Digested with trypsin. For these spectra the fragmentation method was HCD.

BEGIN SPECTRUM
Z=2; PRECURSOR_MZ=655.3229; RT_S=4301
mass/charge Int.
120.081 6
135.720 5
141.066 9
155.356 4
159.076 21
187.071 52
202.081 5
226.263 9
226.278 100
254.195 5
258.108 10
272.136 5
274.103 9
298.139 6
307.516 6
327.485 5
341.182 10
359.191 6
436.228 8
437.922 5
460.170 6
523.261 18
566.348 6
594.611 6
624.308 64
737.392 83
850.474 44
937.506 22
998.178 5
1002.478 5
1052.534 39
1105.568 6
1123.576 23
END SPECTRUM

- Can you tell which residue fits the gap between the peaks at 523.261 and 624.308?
  The step is 101.047; threonine (T) has residue mass 101.048 and matches it.

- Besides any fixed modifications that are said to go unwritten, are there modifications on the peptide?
  Yes. What should be reported: deamidation on N4.

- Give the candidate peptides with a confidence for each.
  GEAN[Deamidated]SIITSFNR
Chance of being right: 99%

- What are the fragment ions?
  436.228 [y3]; 523.261 [y4]; 624.308 [y5]; 737.392 [y6]; 850.474 [y7]; 937.506 [y8]; 1052.534 [y9]; 1123.576 [y10]; 187.071 [b2]; 258.108 [b3]; 460.170 [b5]; 272.136 [y2-NH3]; 1105.568 [y10-H2O]; 159.076 [a2]; 274.103 [internal AN[Deamidated]S]; 120.081 [immonium F]

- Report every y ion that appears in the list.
  y3, y4, y5, y6, y7, y8, y9 and y10.

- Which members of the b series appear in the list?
  b2, b3 and b5.

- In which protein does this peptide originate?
  Aconitate hydratase, mitochondrial (CHLRE_01g042750v5, A0A2K3E7I5, Chlamydomonas reinhardtii), residues 504 to 515.

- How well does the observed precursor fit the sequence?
  Theory gives m/z 655.3228; the error is then +0.2 ppm.